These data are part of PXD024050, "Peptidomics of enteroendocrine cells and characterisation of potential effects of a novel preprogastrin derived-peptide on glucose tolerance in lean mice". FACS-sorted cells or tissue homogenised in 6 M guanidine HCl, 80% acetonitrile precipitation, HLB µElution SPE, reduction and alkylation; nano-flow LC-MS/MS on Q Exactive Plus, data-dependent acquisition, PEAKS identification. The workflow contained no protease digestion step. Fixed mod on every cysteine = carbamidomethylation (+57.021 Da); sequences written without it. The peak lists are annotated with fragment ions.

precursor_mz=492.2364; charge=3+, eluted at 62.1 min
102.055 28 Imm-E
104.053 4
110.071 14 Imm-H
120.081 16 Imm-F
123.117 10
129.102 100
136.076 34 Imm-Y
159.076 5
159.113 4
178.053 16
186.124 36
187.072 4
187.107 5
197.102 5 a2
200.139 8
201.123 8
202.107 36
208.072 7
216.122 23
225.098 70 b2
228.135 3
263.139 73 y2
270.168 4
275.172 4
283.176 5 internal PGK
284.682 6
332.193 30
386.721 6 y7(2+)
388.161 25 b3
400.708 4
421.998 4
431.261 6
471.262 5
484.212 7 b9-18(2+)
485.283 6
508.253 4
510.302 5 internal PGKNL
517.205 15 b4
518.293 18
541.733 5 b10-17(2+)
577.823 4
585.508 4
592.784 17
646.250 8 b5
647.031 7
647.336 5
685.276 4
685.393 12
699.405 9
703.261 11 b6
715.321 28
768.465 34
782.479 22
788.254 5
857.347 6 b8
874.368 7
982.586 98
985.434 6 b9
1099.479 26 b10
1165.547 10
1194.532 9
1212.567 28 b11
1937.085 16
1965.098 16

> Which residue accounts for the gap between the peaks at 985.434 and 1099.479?
The gap is 114.045, which matches asparagine (N), residue mass 114.043.

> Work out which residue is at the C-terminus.
It is phenylalanine (F).

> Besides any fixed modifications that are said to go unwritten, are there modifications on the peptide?
No.

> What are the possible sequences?
SHYEEGPGKNLPF
Confidence: 0.99
Probable second peptide in the scan: GKDAVEDLESVGKGA, 3+, precursor 492.25. Ions: b2 186.124, y3 275.172, y4 332.193, y5 431.261, y6 518.293, y7 647.336, b7 715.321